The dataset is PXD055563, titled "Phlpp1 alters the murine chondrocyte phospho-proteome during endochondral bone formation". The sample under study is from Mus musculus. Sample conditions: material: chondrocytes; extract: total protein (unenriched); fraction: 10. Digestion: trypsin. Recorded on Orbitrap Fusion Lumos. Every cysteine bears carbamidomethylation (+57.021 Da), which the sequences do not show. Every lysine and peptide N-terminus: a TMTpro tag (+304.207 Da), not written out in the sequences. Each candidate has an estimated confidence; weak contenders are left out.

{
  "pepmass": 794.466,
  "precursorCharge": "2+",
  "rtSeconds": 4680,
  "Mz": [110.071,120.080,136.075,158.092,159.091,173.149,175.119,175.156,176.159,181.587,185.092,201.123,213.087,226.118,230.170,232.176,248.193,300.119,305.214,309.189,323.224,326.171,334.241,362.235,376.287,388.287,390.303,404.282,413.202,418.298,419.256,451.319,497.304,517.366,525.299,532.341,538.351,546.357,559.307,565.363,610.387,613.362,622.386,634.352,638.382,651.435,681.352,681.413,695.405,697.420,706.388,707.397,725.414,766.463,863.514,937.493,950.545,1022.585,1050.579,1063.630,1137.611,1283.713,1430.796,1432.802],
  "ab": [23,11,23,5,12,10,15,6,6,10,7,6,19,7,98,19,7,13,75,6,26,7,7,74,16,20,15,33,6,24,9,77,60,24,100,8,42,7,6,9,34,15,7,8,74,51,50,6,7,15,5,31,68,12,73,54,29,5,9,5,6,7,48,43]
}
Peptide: GYLSPDLSK [99%]
PTMs: only the fixed ones | Monoisotopic mass: 1586.9165 Da | Measured neutral mass: 1586.917 Da | Residues whose order the peaks leave open: none
Peak labels: 136.075 imm Y, 185.092 int(SP), 201.123 int(LS), 213.087 int(PD), 300.119 int(SPD), 305.214 cleaved tag, 326.171 int(PDL), 334.241 a1, 362.235 b1, 413.202 int(LSPD), 451.319 y1, 497.304 a2, 525.299 b2, 538.351 y2, 610.387 a3, 638.382 b3, 651.435 y3, 697.420 a4, 707.397 b4-H2O, 725.414 b4, 766.463 y4, 863.514 y5, 937.493 b6, 950.545 y6, 1022.585 a7, 1050.579 b7, 1063.630 y7, 1137.611 b8